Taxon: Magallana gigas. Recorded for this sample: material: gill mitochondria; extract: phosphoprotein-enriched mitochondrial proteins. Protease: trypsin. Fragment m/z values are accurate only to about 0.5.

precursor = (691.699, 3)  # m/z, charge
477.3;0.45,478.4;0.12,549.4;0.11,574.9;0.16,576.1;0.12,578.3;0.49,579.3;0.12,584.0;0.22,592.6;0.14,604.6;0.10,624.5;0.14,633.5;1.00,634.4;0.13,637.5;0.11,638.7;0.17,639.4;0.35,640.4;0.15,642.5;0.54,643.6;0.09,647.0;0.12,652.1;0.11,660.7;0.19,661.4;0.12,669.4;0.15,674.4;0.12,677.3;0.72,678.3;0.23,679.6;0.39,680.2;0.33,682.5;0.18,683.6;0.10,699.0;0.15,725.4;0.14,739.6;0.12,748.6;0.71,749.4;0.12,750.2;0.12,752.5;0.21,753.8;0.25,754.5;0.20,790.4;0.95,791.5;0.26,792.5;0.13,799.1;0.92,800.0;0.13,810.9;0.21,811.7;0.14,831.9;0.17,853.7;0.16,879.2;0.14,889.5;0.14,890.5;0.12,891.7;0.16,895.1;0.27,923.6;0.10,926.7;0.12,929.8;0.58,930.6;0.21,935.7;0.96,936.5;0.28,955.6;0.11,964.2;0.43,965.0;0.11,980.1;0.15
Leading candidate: TLHAVDPEFSSVLVTC(cam)IGK
Certainty: probable
Monoisotopic mass: 2072.0612 Da; Matched intensity: 49%; Bond coverage: 10 of 18; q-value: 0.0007
Peak annotations:
y4 477.3
y4 iso1 478.4
b10²⁺ 549.4
y5 578.3
y5 iso1 579.3
b12²⁺ 642.5
y6 677.3
y6 iso1 678.3
b13²⁺ 699.0
b14²⁺ 748.6
y7 790.4
y7 iso1 791.5
b15²⁺ 799.1
b16²⁺ 879.2
y8 889.5
y17²⁺ 929.8
b17²⁺ 935.7
b18²⁺ 964.2